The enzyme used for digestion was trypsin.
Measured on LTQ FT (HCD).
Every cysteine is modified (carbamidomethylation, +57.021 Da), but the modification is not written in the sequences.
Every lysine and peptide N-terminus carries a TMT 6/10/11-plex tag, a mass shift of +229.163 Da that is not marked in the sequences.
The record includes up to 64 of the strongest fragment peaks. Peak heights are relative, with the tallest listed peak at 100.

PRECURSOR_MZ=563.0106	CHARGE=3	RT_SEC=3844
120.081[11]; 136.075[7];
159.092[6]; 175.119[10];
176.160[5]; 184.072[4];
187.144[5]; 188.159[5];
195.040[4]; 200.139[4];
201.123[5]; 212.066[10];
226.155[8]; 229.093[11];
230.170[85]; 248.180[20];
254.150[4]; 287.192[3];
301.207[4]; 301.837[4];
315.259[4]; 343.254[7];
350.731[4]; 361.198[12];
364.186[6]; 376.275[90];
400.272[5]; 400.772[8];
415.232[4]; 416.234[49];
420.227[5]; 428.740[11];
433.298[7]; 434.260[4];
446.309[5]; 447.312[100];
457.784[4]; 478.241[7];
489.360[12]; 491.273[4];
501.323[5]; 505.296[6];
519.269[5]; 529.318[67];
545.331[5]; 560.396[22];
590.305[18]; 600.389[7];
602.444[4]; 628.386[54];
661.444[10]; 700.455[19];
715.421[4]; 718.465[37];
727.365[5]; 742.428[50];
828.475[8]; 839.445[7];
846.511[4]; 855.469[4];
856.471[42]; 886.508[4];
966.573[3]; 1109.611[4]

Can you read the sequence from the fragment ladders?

Precursor neutral mass is 1686.010 Da (m/z 563.0106, charge state 3+).

The y series goes from the C-terminus, and its starting value is water plus a proton (19.018):
y1 376.275: +357.257 = K(+229.16)
y2 447.312: +71.037 = A
y3 560.396: +113.084 = L/I
y4 661.444: +101.048 = T
y5 718.465: +57.021 = G
MH+ minus the last y ion: 968.55 = an unresolved gap

Take a proton (1.007) as the start and read the b series from the N-terminus:
b1 301.207: +300.200 = A with the terminal +229.16
b2 416.234: +115.027 = D
b3 529.318: +113.084 = L/I
b4 628.386: +99.068 = V
b5 742.428: +114.042 = N
b6 856.471: +114.043 = N

b 856.471 plus y 718.465 differs from the neutral mass plus two protons by 113.09 = L/I

The matched peptide reads ADLVNNLGTIAK and has a calculated mass of 1686.008 Da. The steps do not tell L from I, so the letters chosen there are not shown by the ladders.

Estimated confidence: almost certain
Identified fragments: {"447.31": "y2", "376.28": "y1", "230.17": "tag ion", "529.32": "b3", "628.39": "b4", "742.43": "b5", "416.23": "b2", "856.47": "b6", "718.47": "y5", "560.40": "y3", "700.46": "y5-H2O", "229.09": "NN internal", "661.44": "y4", "828.48": "a6", "600.39": "a4", "839.45": "b6-NH3", "501.32": "a3", "301.21": "b1", "350.73": "y5-H2O^2", "1109.61": "b9-H2O"}